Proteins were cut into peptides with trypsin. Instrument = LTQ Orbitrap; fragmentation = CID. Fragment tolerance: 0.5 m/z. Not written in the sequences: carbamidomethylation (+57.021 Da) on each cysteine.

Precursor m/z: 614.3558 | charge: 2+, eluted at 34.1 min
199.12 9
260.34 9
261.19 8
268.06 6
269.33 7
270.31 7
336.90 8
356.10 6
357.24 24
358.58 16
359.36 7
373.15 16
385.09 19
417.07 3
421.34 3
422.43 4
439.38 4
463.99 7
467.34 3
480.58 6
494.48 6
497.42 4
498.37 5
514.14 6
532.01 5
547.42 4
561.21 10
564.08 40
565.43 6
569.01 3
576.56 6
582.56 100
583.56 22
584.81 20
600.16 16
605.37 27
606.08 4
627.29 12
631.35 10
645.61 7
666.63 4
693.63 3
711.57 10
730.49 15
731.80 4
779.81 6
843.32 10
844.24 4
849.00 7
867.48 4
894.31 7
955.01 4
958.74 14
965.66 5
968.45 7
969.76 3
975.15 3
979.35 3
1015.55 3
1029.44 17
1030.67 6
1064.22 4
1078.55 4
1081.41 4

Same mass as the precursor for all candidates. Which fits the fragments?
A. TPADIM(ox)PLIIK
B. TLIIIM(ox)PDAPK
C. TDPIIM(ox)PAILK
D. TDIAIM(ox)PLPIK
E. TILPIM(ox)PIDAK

Select A (TPADIM(ox)PLIIK). Number of matched b and y ions: 16 for A, 2 for B, 5 for C, 6 for D and 2 for E.

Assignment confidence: 99%
Peaks accounted for:
mz,ion
260.34,y2
373.15,y3
730.49,y6
843.32,y7
958.74,y8
1029.44,y9
564.08,y10(2+)
199.12,b2
385.09,b4
498.37,b5
968.45,b9
565.43,y5-H2O
627.29,b6-H2O
357.24,a4
605.37,p-H2O(2+)
844.24,y7 iso1